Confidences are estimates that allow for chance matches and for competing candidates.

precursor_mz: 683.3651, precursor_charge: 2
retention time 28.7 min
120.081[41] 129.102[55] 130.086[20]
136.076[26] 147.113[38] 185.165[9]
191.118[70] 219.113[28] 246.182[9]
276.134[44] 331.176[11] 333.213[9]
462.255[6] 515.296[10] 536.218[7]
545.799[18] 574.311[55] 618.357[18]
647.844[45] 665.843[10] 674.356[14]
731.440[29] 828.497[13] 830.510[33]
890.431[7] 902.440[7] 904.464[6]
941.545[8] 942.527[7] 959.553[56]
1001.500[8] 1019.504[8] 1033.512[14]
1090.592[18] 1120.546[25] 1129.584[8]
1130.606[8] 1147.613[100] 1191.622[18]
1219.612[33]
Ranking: {"AFGMEVLRESVK": "near certain"}
PTMs: none; Monoisotopic mass: 1364.7122 Da; Precursor error: +2.5 ppm; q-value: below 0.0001; Order taken from the database: none
Peak assignments:
120.081 F immonium
129.102 y1-H2O
130.086 y1-NH3
147.113 y1
191.118 a2
219.113 b2
246.182 y2
276.134 b3
333.213 y3
462.255 y4
536.218 b5
545.799 y9++
574.311 y10++
618.357 y5
647.844 y11++
674.356 prec-H2O++
731.440 y6
830.510 y7
904.464 b8
941.545 y8-H2O
942.527 y8-NH3
959.553 y8
1033.512 b9
1090.592 y9
1120.546 b10
1147.613 y10
1191.622 a11
1219.612 b11

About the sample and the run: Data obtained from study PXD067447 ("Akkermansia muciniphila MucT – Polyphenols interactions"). Taxon: Akkermansia muciniphila ATCC BAA-835. The study examines how the gut bacterium Akkermansia muciniphila MucT adapts at the proteome level to dietary proanthocyanidins, with attention to iron acquisition and xenosiderophore uptake. Cultures were grown in basal medium with cranberry PACs, grape skin PACs, urolithin A or a vehicle control, in triplicate, and harvested after 12 and 21 hours. Conditions of this sample: strain: MucT (ATCC BAA-835); material: cells; medium: basal medium; treatment: vehicle control; time: 12 h. The digest was prepared with trypsin. Fragmentation was carried out by HCD, with Orbitrap Exploris 480 as the instrument.